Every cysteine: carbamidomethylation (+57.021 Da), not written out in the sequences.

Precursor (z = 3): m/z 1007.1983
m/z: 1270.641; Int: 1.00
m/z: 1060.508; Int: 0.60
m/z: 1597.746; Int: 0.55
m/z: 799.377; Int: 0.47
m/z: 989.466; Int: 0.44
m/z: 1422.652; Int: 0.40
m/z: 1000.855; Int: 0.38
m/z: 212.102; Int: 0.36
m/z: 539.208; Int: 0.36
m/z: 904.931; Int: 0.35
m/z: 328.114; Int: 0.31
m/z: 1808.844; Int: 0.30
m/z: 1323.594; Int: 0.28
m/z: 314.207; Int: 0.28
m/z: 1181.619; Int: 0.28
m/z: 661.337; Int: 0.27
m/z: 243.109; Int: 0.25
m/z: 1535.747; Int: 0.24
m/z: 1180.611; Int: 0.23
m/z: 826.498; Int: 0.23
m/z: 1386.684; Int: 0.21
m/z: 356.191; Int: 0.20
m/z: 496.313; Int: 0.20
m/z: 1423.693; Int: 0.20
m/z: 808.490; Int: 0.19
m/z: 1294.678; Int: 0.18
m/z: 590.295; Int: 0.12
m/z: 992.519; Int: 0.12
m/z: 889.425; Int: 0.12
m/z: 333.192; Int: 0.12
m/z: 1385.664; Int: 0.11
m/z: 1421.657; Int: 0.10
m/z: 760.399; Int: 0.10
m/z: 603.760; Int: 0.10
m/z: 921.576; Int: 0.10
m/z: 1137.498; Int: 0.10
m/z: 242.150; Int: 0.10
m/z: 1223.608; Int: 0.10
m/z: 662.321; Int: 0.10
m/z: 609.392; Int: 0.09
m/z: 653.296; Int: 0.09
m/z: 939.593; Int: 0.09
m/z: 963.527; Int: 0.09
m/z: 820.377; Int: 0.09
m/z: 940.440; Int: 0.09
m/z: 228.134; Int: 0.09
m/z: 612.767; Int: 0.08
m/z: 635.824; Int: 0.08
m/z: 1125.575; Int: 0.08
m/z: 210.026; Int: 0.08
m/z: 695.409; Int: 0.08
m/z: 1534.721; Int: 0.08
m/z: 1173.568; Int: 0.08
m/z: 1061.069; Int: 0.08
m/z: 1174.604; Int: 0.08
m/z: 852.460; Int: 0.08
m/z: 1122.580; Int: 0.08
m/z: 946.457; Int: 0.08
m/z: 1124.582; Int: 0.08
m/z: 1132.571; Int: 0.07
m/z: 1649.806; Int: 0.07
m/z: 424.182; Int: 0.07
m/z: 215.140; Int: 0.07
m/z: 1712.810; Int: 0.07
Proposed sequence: TVLLSIQALLSAPNPDDPLANDVAEQWK at M+1 (fairly high)
Elemental formula: C135H216N34O44; Intensity explained: 61%; From protein: Ubiquitin-conjugating enzyme E2 N (UBE2N, P61088); Precursor neutral mass: 3018.573 Da (M+1 peak); Order not fixed by the main ion series: T1-L3, L4-Q7, L10-S11, P13-N14, P15-D16, P18-L19, N21-D22, E25-Q26, W27-K28
Peak assignments: y2 +WK 333.192, y4 +EQ 590.295, y5 +A 661.337, y6 +V 760.399, y8 +ND 989.466, y9 +A 1060.508, y11 +PL 1270.641, y11^2+ 635.824, y12 +D 1385.664, y14 +PD 1597.746, y14^2+ 799.377, y16 +PN 1808.844, y16^2+ 904.931, y17^2+ +A 940.440, y21^2+ 1132.571, b3 +TVL 314.207, b8 826.498, b9 +L 939.593, b5-H2O 496.313, b6-H2O 609.392, b8-H2O 808.490, b9-H2O 921.576, prec-H2O^3+ 1000.855, internal PN 212.102, internal IQ 242.150, internal PDD 328.114, internal PNPD 424.182, internal PNPDD 539.208

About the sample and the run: Species: Homo sapiens. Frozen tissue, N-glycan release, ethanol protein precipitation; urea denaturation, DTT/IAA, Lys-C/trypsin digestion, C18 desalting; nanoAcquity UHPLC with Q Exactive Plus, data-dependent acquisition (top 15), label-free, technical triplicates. Conditions of this sample: material: lung tissue; clinical group: lung adenocarcinoma tumor; method: nanoLC-MS/MS, Q Exactive Plus, data-dependent, label-free. Cleavage enzyme: trypsin. Precursor fragmentation: HCD.